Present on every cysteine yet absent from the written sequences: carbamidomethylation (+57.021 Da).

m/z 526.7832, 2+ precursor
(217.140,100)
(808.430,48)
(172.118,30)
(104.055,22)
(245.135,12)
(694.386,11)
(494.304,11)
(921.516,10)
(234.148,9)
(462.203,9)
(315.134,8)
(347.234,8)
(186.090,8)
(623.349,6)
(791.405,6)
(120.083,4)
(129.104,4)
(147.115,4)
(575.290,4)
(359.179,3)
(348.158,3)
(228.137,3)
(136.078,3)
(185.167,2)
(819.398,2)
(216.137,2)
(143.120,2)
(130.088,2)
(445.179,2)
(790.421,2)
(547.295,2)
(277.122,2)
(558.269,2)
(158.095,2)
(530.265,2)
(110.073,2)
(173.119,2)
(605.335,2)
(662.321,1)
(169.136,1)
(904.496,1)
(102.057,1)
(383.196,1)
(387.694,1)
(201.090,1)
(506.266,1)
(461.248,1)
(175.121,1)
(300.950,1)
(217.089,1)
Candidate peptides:
- MINAEFLSK | very high
Modifications: none | Share of listed intensity explained: 83% | Cleavages seen: 8 of 8 | Species: Carnobacterium maltaromaticum | Neutral mass: 1051.552 Da | Residues the ladder does not order: none
Matched peaks: y1 at 147.115 | y2 at 234.148 | y3 at 347.234 | y4 at 494.304 | y5 at 623.349 | y6 at 694.386 | y7 at 808.430 | y8 at 921.516 | b2 at 245.135 | b3 at 359.179 | y1-H2O at 129.104 | y1-NH3 at 130.088 | y2-H2O at 216.137 | y5-H2O at 605.335 | y7-H2O at 790.421 | y7-NH3 at 791.405 | y8-NH3 at 904.496 | a2 at 217.140 | NA-CO internal at 158.095 | NA internal at 186.090 | AE internal at 201.090 | IN internal at 228.137 | EF internal at 277.122 | NAE internal at 315.134 | AEF internal at 348.158 | AEFL internal at 461.248 | NAEF internal at 462.203 | imm(E) at 102.057 | imm(M) at 104.055 | imm(F) at 120.083

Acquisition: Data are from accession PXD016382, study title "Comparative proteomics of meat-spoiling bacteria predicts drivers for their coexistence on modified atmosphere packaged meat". Recorded for this sample: material: bacterial cells; medium: meat simulation medium; time: exponential growth phase. The protease here was trypsin. Acquired on Q Exactive HF-X with HCD.